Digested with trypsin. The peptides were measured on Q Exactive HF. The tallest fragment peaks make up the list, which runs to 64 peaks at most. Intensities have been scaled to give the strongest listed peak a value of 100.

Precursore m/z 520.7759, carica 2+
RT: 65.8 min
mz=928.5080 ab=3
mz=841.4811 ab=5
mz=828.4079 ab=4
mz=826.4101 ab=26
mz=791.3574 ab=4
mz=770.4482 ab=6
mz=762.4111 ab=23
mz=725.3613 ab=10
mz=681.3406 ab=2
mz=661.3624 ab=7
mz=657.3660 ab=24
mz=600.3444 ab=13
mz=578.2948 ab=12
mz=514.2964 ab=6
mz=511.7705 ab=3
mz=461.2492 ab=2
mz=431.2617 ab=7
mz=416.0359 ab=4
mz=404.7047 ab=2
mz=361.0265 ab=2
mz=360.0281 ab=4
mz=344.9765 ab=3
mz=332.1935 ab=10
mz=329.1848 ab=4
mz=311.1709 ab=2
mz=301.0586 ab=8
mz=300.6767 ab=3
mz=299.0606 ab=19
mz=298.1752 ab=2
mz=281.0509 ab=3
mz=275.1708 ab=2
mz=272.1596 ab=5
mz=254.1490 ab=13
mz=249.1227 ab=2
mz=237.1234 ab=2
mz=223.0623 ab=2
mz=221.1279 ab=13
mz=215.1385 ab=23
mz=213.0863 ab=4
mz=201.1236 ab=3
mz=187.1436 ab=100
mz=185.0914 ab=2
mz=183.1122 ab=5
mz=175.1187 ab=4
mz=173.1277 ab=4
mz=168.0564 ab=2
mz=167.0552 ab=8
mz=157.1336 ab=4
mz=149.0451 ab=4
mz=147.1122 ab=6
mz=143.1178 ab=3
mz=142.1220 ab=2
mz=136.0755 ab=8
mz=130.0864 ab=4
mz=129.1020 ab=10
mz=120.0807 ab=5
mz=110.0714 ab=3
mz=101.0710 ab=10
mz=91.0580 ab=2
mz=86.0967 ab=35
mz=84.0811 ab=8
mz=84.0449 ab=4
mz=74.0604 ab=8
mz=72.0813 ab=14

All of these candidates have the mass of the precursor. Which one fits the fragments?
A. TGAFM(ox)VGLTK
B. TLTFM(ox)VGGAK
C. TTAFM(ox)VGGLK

Which one? B, TLTFM(ox)VGGAK.

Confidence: very high
Fragment assignments: {"imm(V)": 72.0813, "a1": 74.0604, "imm(K-17)": 84.0811, "imm(L/I)": 86.0967, "imm(F)": 120.0807, "y1-18": 129.1020, "y1-17": 130.0864, "y1": 147.1122, "a2": 187.1436, "y2-17": 201.1236, "b2": 215.1385, "int TF-28": 221.1279, "int TF": 249.1227, "y3": 275.1708, "b3-18": 298.1752, "y4": 332.1935, "y8-18^2": 404.7047, "y5": 431.2617, "y9-18^2": 461.2492, "precursor-18^2": 511.7705, "y6-64": 514.2964, "y6": 578.2948, "y7-64": 661.3624, "y7": 725.3613, "y8-64": 762.4111, "y8": 826.4101}
Looks chimeric with: LSALGPGGLTR, 2+, precursor 521.31. Ions: y1 175.1187, b3 272.1596, y6 600.3444, y7 657.3660, y8 770.4482, y9 841.4811